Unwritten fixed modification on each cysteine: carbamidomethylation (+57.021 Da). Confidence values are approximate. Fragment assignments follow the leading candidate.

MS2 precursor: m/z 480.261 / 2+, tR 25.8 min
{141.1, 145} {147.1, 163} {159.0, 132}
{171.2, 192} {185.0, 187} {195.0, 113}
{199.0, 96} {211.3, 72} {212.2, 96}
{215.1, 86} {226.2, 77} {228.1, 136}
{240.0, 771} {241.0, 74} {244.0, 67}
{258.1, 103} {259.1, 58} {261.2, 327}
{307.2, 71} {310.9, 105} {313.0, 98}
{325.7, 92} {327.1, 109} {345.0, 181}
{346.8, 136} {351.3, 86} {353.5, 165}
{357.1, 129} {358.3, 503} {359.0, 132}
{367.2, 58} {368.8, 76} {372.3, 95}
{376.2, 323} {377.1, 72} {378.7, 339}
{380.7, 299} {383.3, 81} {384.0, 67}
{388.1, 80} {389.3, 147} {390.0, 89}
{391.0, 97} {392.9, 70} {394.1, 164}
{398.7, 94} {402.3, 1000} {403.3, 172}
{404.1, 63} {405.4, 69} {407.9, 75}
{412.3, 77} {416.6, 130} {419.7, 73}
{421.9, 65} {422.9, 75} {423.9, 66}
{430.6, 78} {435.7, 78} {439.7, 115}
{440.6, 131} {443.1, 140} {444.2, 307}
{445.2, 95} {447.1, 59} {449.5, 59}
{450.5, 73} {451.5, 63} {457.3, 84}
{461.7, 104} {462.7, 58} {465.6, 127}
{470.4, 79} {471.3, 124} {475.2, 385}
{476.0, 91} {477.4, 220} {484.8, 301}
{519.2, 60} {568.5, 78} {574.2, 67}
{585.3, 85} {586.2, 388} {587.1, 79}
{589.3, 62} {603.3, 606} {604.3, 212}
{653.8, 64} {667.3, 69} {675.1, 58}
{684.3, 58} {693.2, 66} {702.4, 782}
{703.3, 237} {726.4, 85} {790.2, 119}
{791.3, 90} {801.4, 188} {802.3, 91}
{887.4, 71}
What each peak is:
147.1 y1
261.2 y2
376.2 y3
475.2 y4
603.3 y5
702.4 y6
801.4 y7
159.0 b2
258.1 b3
585.3 y5-H2O
586.2 y5-NH3
684.3 y6-H2O
141.1 b2-H2O
240.0 b3-H2O
457.3 y4-H2O or a5
471.3 precursor-H2O++
377.1 y3 iso1
587.1 y5-NH3 iso1
604.3 y5 iso1
703.3 y6 iso1
802.3 y7 iso1
Candidates: {"GTVVQVDNK": "confident, 99%"}
Monoisotopic mass: 958.5084 Da; Backbone bonds with an ion: 7 of 8; Protein's organism: Filifactor alocis; Order not fixed by the main ion series: G1-T2

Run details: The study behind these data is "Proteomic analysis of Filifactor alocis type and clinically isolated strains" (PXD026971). Biological source: Filifactor alocis. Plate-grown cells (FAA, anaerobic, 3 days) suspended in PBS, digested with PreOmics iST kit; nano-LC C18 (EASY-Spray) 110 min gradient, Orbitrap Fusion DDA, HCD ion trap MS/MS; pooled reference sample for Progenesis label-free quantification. Sample conditions: material: cells; medium: fastidious anaerobe agar; time: 3 days; extract: tryptic digest (PreOmics iST). Digest: trypsin. MS2 spectra: HCD, acquired on Orbitrap Fusion. Fragment m/z values are accurate only to about 0.5.